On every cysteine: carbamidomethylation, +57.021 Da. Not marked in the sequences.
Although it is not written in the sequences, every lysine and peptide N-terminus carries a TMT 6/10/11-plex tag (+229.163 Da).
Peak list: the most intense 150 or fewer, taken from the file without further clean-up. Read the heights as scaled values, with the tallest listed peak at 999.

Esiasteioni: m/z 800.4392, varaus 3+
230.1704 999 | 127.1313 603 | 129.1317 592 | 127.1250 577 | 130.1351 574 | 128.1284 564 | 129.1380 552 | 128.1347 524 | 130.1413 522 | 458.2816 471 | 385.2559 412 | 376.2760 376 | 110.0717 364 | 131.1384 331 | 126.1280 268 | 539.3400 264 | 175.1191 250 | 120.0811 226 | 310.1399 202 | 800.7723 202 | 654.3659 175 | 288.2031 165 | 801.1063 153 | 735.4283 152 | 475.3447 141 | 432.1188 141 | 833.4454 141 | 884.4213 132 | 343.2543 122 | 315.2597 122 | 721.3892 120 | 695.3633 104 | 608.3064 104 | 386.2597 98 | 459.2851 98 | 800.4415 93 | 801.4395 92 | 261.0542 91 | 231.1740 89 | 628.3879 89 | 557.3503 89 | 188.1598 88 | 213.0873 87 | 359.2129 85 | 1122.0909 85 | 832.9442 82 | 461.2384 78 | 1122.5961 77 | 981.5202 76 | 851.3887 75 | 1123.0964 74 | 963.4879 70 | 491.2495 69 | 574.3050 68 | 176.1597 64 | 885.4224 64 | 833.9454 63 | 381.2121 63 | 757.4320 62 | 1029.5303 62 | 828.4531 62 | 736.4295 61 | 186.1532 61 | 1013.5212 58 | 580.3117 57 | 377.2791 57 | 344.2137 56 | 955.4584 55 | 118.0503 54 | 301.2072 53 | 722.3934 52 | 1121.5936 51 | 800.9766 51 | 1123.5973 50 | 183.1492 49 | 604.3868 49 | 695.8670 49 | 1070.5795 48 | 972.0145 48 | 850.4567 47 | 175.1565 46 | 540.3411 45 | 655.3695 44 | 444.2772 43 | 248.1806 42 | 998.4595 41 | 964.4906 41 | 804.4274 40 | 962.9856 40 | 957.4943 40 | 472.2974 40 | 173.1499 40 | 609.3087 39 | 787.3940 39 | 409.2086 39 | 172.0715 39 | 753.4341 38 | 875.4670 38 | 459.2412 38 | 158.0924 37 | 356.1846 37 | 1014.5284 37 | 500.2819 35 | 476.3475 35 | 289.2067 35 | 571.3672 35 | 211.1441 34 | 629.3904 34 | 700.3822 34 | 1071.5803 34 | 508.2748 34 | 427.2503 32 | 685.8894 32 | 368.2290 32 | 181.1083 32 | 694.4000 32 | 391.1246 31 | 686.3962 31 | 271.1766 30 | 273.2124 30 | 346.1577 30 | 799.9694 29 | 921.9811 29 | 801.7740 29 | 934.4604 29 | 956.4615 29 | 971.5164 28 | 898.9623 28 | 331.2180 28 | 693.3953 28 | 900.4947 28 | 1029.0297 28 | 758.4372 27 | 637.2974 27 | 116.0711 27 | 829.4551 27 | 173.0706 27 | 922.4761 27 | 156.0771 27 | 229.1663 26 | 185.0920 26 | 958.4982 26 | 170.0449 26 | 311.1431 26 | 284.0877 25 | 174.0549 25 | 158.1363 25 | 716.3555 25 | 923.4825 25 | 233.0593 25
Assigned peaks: 376.2760: y1 +K | 475.3447: y2 +V | 604.3868: y3 +E | 735.4283: y4 +M | 850.4567: y5 +D | 1013.5212: y6 +Y | 685.8894: y7(2+) +K | 921.9811: y11(2+) | 971.5164: y12(2+) +V | 1029.0297: y13(2+) +D | 343.2543: b1 +I | 458.2816: b2 +D | 557.3503: b3 +V | 628.3879: b4 +A | 757.4320: b5 +E | 900.4947: b6 +E[+14.0157] | 1029.5303: b7 +E | 832.9442: b10(2+) +KYD | 962.9856: b12(2+) +ME | 359.2129: y4-H2O(2+) | 539.3400: b3-H2O | 315.2597: a1 | 800.4415: p(3+) | 230.1704: tag ion | 126.1280: tag reporter | 127.1250: tag reporter | 127.1313: tag reporter | 128.1284: tag reporter | 128.1347: tag reporter | 129.1317: tag reporter | 129.1380: tag reporter | 130.1351: tag reporter | 130.1413: tag reporter | 131.1384: tag reporter | 231.1740: tag ion 13C | 377.2791: y1 13C | 459.2851: b2 13C | 476.3475: y2 13C | 540.3411: b3-H2O 13C | 629.3904: b4 13C | 686.3962: y7(2+) 13C | 736.4295: y4 13C | 758.4372: b5 13C | 800.7723: p(3+) 13C | 801.1063: p(3+) 13C2 | 801.4395: p(3+) 13C3 | 833.4454: b10(2+) 13C | 833.9454: b10(2+) 13C2 | 922.4761: y11(2+) 13C | 963.4879: b12(2+) 13C | 972.0145: y12(2+) 13C | 1014.5284: y6 13C
Sequence: IDVAEE[+14.0157]EKYDMEVK, 70% / IDVAEEE[+14.0157]KYDMEVK, 10% / IDVAE[+14.0157]EEKYDMEVK, 5%
The peaks do not settle the modification site.
Protein match: Troponin I, fast skeletal muscle (Tnni2, P13412); Location: 72-85; Protein's organism: Mus musculus; Neutral mass: 2398.296 Da

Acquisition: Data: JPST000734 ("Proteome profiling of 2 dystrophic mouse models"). The sample is from Mus musculus. Sample conditions: strain: C57BL/6 background; material: tibialis anterior muscle; health: mixed: healthy and Duchenne muscular dystrophy models; time: 16 weeks of age; multiplexed genotypes: wild type, mdx, mdx52 (3 mice each); fraction: IEF fraction 32. Protein digestion was performed with trypsin. MS instrument: Q Exactive | fragmentation: HCD.